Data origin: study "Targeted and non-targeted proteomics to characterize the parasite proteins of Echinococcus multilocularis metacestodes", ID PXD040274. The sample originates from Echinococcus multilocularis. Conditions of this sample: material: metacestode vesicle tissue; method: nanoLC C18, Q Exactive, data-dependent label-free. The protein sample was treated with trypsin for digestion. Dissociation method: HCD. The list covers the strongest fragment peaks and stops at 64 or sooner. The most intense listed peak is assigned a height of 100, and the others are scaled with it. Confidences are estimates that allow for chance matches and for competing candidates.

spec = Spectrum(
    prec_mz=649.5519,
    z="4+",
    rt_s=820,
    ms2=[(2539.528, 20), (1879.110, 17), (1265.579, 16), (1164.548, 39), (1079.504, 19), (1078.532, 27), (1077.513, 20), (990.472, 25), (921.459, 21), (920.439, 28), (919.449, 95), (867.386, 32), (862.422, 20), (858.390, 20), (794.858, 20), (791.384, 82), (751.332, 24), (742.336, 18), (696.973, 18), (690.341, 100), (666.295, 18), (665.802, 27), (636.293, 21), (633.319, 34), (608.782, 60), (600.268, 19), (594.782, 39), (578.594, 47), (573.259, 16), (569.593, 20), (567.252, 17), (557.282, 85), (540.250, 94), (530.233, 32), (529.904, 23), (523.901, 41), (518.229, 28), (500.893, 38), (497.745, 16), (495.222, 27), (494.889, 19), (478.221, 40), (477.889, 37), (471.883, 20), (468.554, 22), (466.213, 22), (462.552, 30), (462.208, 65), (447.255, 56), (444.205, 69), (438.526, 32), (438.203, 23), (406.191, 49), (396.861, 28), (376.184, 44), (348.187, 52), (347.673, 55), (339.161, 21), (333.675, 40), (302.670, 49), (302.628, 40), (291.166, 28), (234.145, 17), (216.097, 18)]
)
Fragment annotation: 234.145 y2 +SK | 291.166 y3 +G | 348.187 y4 +G | 447.255 y5 +V | 633.319 y7 +GE | 690.341 y8 +G | 791.384 y9 +T | 862.422 y10 +A | 919.449 y11 +G | 990.472 y12 +A | 1077.513 y13 +S | 1164.548 y14 +S | 1265.579 y15 +T | 557.282 b6 | 347.673 b7 2+ +H | 376.184 b8 2+ +G | 462.208 b10 2+ +GD | 1079.504 b12 +VG | 540.250 b12 2+ | 608.782 b13 2+ +H | 406.191 b13 3+ | 665.802 b14 2+ +N | 444.205 b14 3+ | 477.889 b15 3+ +T | 867.386 b19 2+ | 578.594 b19 3+ | 339.161 b7-NH3 2+ | 600.268 b13-NH3 2+ | 751.332 b16-NH3 2+ | 858.390 b19-H2O 2+ | 216.097 int(TN) | 478.221 b15 3+ isotope
Candidates, best first: {"RGGATNHGGDVGHNTSSAGATGGEVGGSK": "secure, 99%"}
Modified residues: none | Elemental formula: C101H163N39O42 | Calculated mass: 2594.1818 Da | Organism: Echinococcus multilocularis